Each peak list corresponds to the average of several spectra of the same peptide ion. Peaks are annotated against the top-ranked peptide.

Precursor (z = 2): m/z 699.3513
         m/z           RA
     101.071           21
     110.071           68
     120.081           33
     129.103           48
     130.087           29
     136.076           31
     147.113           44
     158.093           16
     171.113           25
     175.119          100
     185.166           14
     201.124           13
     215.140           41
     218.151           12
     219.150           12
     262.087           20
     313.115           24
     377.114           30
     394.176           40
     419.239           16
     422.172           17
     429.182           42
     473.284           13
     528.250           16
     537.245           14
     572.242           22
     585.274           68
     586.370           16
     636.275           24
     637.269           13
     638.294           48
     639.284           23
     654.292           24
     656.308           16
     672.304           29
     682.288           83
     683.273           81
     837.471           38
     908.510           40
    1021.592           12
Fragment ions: y1 175.12 | y4 473.28 | y5 586.37 | y7 837.47 | y7^2+ 419.24 | y8 908.51 | y9 1021.59 | b2 262.09 | b3 377.11 | y1-NH3 158.09 | b3-CH4SO 313.12 | immonium Q 101.07 | immonium H 110.07
Possible sequences: {"M[+15.9949]NDIAHNLAQVR": 0.99}
Modifications: oxidation on M1
Chemical formula: C57H96N20O19S
Explained intensity: 32%
Cleavages seen: 7 of 11
From protein: Pyridoxal phosphate homeostasis protein (yggS, P67080)
Location: 1-12

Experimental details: Derived from Escherichia coli. Precursor fragmentation: HCD.